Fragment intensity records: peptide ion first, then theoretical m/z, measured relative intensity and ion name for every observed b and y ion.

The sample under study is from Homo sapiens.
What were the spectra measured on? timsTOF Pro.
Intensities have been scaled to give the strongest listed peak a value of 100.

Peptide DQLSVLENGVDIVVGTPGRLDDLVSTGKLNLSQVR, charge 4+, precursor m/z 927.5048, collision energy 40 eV
244.093=82% "b2",
444.209=36% "b4",
543.277=7% "b5",
656.361=47% "b6",
707.922=100% "y13^2",
716.405=45% "y6",
785.404=32% "b7",
829.489=30% "y7",
956.468=5% "b9",
975.518=54% "b19^2",
1034.579=37% "y19^2",
1085.103=43% "y20^2",
1113.614=83% "y21^2",
1115.653=5% "y10",
1163.148=34% "y22^2",
1212.682=33% "y23^2",
1253.163=5% "b24^2",
1461.804=29% "y28^2"

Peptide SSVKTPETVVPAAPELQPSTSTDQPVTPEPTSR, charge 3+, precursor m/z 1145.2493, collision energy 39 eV
850.410=100% "y16^2",
867.967=60% "b17^2",
929.494=50% "b9",
970.982=46% "y18^2",
983.516=55% "y9",
1028.562=36% "b10",
1203.593=72% "y23^2",
1226.601=98% "y11",
1374.701=89% "b27^2",
1602.761=9% "y15"

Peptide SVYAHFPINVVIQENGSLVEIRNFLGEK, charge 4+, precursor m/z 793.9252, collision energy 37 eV
333.177=76% "y3",
350.171=81% "b3",
515.261=40% "b9^2",
553.304=57% "y9^2",
558.267=92% "b5",
564.795=88% "b10^2",
593.329=72% "y5",
705.336=44% "b6",
707.372=45% "y6",
731.407=64% "y13^2",
788.428=100% "y14^2",
852.949=69% "y15^2",
915.472=27% "b8",
916.979=61% "y16^2",
973.521=59% "y17^2",
976.557=30% "y8",
1023.055=54% "y18^2",
1029.515=34% "b9",
1034.547=38% "b19^2",
1105.600=40% "y9",
1128.584=82% "b10",
1129.611=73% "y20^2",
1227.652=23% "b11"

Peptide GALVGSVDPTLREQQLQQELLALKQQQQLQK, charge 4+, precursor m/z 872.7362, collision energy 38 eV
341.218=62% "b4",
388.255=35% "y3",
644.373=57% "y5",
772.431=50% "y6",
900.490=33% "y7",
969.063=100% "y16^2"

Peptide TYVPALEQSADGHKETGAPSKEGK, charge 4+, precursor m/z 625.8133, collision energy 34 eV
265.118=58% "b2",
323.182=100% "y6^2",
333.177=67% "y3",
645.357=54% "y6",
645.361=40% "b6",
720.857=55% "y14^2",
756.376=50% "y15^2",
864.415=52% "b16^2",
928.443=6% "y18^2",
984.985=55% "y19^2",
1003.505=48% "y10",
1020.503=48% "y20^2"

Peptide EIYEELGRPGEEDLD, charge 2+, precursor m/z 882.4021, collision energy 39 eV
243.134=57% "b2",
406.197=58% "b3",
535.240=34% "b4",
620.241=43% "y5",
664.282=35% "b5",
774.315=55% "y7",
777.367=69% "b6",
930.416=38% "y8",
987.438=17% "y9",
990.489=100% "b8",
1100.522=48% "y10",
1229.564=14% "y11",
1273.606=13% "b11"

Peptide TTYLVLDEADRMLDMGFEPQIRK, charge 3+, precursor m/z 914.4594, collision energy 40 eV
366.166=37% "b3",
385.730=69% "y6^2",
416.298=54% "y3",
459.264=91% "y7^2",
479.250=54% "b4",
487.775=80% "y8^2",
553.295=23% "y9^2",
578.318=76% "b5",
610.808=63% "y10^2",
639.322=45% "b11^2",
641.409=100% "y5",
691.403=56% "b6",
770.452=28% "y6",
806.429=14% "b7",
810.921=48% "y13^2",
868.435=41% "y14^2",
917.520=37% "y7",
968.474=44% "y16^2",
974.542=46% "y8",
1025.988=37% "y17^2",
1082.530=35% "y18^2",
1132.064=33% "y19^2",
1188.606=25% "y20^2",
1220.609=51% "y10",
1270.138=48% "y21^2",
1277.637=33% "b11",
1320.662=57% "y22^2"

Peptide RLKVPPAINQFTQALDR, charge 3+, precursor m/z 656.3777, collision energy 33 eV
290.146=57% "y2",
381.753=67% "b7^2",
398.287=40% "b3",
403.230=43% "y3",
438.295=80% "b8^2",
474.267=38% "y4",
495.316=14% "b9^2",
497.356=30% "b4",
559.346=40% "b10^2",
602.326=42% "y5",
703.373=70% "y6",
762.498=39% "b7",
850.442=100% "y7",
875.583=20% "b8",
978.500=32% "y8",
1092.543=51% "y9"

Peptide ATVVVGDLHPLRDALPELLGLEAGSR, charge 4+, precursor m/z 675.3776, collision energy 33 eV
390.210=76% "y4",
519.252=63% "y5",
571.314=52% "y11^2",
687.380=84% "b13^2",
689.358=65% "y7",
779.441=80% "b15^2",
802.442=22% "y8",
892.489=39% "b9",
904.007=47% "y17^2",
915.526=71% "y9",
972.537=100% "y18^2",
1044.568=90% "y10"

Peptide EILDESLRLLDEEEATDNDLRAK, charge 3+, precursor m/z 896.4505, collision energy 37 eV
471.245=24% "b4",
566.783=100% "y10^2",
600.288=50% "b5",
602.362=54% "y5",
687.320=41% "b6",
716.405=24% "y6",
800.404=86% "b7",
932.480=88% "y8",
1003.517=50% "y9",
1132.559=71% "y10"

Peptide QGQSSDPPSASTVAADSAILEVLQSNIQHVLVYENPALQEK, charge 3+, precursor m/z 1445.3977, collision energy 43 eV
314.146=86% "b3",
404.214=100% "y3",
603.237=86% "b6",
799.431=83% "y7",
1384.634=65% "b15"

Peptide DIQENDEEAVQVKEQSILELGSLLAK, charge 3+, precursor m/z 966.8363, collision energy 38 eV
331.234=69% "y3",
357.177=42% "b3",
444.318=53% "y4",
486.219=62% "b4",
528.837=47% "y10^2",
531.350=52% "y5",
588.372=72% "y6",
636.382=47% "y12^2",
701.456=47% "y7",
764.951=68% "y14^2",
814.376=71% "b14^2",
814.485=100% "y15^2",
830.498=39% "y8",
844.332=6% "b7",
878.405=83% "b15^2",
878.514=31% "y16^2",
928.049=69% "y17^2",
943.582=52% "y9",
963.567=58% "y18^2",
973.375=72% "b8",
978.463=81% "b17^2",
1028.088=60% "y19^2",
1035.005=35% "b18^2",
1056.666=41% "y10",
1092.610=74% "y20^2",
1099.527=56% "b19^2",
1143.480=44% "b10",
1150.123=58% "y21^2",
1207.145=19% "y22^2",
1271.539=46% "b11",
1271.666=41% "y23^2",
1335.695=7% "y24^2",
1341.179=38% "b24^2",
1400.800=35% "y13"

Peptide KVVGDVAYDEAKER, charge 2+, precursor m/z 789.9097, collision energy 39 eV
327.239=65% "b3",
432.257=50% "y3",
499.287=100% "b5",
503.294=75% "y4",
598.356=39% "b6",
632.336=55% "y5",
669.393=51% "b7",
747.363=44% "y6",
910.427=22% "y7",
981.464=50% "y8",
1076.526=38% "b10",
1080.532=36% "y9",
1195.559=23% "y10",
1252.580=48% "y11",
1351.649=46% "y12"

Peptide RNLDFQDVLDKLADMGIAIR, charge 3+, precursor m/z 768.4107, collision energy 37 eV
384.235=66% "b3",
472.324=24% "y4",
499.262=23% "b4",
529.346=62% "y5",
601.832=74% "y11^2",
646.331=34% "b5",
660.386=62% "y6",
707.908=79% "y13^2",
729.391=97% "b12^2",
764.910=61% "b13^2",
765.421=63% "y14^2",
775.413=39% "y7",
822.423=100% "b14^2",
846.450=25% "y8",
889.416=85% "b7",
959.534=57% "y9",
960.498=71% "y17^2",
972.996=67% "b17^2",
988.485=72% "b8",
1087.629=50% "y10",
1101.569=98% "b9",
1202.656=44% "y11",
1216.596=62% "b10"